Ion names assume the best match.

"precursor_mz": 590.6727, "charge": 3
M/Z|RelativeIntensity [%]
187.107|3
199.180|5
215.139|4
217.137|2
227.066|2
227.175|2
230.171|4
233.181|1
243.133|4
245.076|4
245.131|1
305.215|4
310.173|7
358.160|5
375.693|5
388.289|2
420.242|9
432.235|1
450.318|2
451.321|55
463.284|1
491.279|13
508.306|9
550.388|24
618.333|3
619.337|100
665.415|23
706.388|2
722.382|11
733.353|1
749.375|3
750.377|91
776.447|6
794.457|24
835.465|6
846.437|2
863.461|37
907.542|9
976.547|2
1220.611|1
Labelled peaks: 619.337 -> b3; 750.377 -> b4; 451.321 -> y1; 863.461 -> b5; 794.457 -> y4; 550.388 -> y2; 665.415 -> y3; 491.279 -> b2; 722.382 -> a4; 420.242 -> b1; 907.542 -> y5; 776.447 -> y4-H2O; 835.465 -> a5; 199.180 -> int. LI-CO; 358.160 -> int. IED; 243.133 -> int. IE; 215.139 -> int. IE-CO; 245.076 -> int. ED; 305.215 -> intact tag; 976.547 -> b6; 227.175 -> int. LI; 846.437 -> b5-NH3; 227.066 -> int. ED-H2O; 217.137 -> int. ML-CO; 733.353 -> b4-NH3; 245.131 -> int. ML; 1220.611 -> b8; 463.284 -> a2
Ranking:
  (tmtpro)-DAQMLIEDVK(tmtpro), confident
Formula: C65[13C]14H134N14[15N]4O24S; Monoisotopic mass: 1768.9890 Da; Intensity explained: 91%; Cleavages seen: 9 of 9; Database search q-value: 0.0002; Order not shown by the fragments: none

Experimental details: The sample is from Homo sapiens. Sample conditions: material: cells. The peptides come from proteins digested with trypsin. Dissociation method: HCD.